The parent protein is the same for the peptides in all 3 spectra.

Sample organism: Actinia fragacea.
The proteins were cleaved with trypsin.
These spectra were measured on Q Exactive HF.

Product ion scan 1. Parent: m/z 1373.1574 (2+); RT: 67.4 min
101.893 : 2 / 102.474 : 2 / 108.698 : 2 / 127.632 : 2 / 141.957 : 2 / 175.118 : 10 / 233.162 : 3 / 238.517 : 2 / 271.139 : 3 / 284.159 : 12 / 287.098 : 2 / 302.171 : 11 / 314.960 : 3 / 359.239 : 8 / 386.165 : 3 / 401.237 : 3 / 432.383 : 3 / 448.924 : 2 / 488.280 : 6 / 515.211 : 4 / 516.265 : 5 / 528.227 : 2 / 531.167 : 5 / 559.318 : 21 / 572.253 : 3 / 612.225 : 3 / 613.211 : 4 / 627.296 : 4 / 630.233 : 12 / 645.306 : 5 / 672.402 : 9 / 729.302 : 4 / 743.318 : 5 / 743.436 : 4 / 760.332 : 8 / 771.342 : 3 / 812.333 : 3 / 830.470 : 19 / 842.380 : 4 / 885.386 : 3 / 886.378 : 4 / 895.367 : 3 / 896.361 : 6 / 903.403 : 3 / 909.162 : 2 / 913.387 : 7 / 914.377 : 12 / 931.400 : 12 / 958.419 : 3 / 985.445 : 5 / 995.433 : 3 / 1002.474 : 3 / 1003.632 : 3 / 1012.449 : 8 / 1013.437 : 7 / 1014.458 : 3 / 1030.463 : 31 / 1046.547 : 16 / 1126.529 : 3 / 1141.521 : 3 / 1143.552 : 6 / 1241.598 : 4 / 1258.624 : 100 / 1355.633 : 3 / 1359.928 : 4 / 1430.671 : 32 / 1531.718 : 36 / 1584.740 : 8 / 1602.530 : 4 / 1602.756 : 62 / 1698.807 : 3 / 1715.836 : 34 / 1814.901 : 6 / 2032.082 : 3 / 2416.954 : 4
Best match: TSLVDEDGNVIATGDPDTDSAIAEAIR (confidence 99%)
Peak labels:
- 175.12: y1
- 271.14: int. GNV
- 284.16: b3-H2O
- 287.10: int. DGN
- 302.17: b3
- 359.24: y3
- 386.17: int. DGNV
- 401.24: b4
- 488.28: y4
- 516.27: b5
- 559.32: y5
- 627.30: b6-H2O
- 645.31: b6
- 672.40: y6
- 743.44: y7
- 760.33: b7
- 830.47: y8
- 903.40: a9
- 913.39: b9-H2O
- 914.38: b9-NH3
- 931.40: b9
- 1002.47: a10
- 1012.45: b10-H2O
- 1013.44: b10-NH3
- 1030.46: b10
- 1046.55: y10
- 1126.53: b11-NH3
- 1143.55: b11
- 1241.60: y12-NH3
- 1258.62: y12
- 1355.63: b14-NH3
- 1430.67: y14
- 1531.72: y15
- 1584.74: b16
- 1602.76: y16
- 1698.81: y17-NH3
- 1715.84: y17
- 1814.90: y18

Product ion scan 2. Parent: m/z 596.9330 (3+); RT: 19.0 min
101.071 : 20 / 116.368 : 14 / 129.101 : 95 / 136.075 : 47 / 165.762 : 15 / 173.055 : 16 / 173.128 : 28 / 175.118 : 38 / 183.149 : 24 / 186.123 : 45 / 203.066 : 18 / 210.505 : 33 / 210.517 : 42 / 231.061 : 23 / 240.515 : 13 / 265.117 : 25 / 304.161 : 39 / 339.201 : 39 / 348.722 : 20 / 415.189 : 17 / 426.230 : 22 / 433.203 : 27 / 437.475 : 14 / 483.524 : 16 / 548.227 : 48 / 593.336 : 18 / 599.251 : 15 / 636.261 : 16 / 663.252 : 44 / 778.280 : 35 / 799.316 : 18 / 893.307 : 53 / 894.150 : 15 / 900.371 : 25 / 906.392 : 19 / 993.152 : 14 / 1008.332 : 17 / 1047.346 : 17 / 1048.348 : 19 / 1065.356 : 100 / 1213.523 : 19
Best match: GKPIQSIGDDDDDEER (confidence 99%)
Peak labels:
- 101.07: Q immonium
- 173.06: int. GD
- 175.12: y1
- 186.12: b2
- 203.07: int. DD-CO
- 231.06: int. DD
- 304.16: y2
- 339.20: int. PIQ
- 415.19: y3-H2O
- 426.23: int. PIQS
- 433.20: y3
- 548.23: y4
- 593.34: b6-H2O
- 663.25: y5
- 778.28: y6
- 799.32: b15-NH3^2
- 893.31: y7
- 1008.33: y8
- 1047.35: y9-H2O
- 1048.35: y9-H2O+i
- 1065.36: y9

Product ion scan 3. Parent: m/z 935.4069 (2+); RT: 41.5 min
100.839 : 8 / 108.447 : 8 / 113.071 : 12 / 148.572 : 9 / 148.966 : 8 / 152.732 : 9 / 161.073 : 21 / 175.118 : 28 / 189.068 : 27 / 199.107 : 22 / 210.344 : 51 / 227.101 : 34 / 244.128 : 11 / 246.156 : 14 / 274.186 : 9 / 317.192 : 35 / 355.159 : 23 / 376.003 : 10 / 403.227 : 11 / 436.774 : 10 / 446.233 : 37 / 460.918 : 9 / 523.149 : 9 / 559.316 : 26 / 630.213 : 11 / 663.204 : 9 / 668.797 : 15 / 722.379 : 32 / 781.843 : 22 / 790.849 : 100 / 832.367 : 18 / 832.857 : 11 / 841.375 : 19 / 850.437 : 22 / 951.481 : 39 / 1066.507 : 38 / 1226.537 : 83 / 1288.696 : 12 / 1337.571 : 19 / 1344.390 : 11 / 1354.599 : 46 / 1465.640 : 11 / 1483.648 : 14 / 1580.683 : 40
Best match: GMTPEQC(+57.02)DTQYLEAAR (confidence 99%)
Peak labels:
- 161.07: a2
- 175.12: y1
- 189.07: b2
- 199.11: int. TP
- 227.10: int. PE
- 246.16: y2
- 317.19: y3
- 355.16: int. PEQ
- 446.23: y4
- 559.32: y5
- 630.21: int. PEQC(+57.02)D
- 668.80: y11-H2O^2
- 722.38: y6
- 781.84: y13-H2O^2
- 790.85: y13^2
- 832.37: y14-H2O^2
- 832.86: y14-NH3^2
- 841.38: y14^2
- 850.44: y7
- 951.48: y8
- 1066.51: y9
- 1226.54: y10
- 1337.57: y11-NH3
- 1354.60: y11
- 1465.64: y12-H2O
- 1483.65: y12
- 1580.68: y13

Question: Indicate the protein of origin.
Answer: Band 4.1-like protein 1 (LOC116288924, A0A6P8HGD4, Actinia tenebrosa).

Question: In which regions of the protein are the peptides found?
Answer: GMTPEQCDTQYLEAAR (194-209), GKPIQSIGDDDDDEER (605-620), TSLVDEDGNVIATGDPDTDSAIAEAIR (888-914).

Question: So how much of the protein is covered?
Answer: Coverage by residue: 59 of 938 (6%).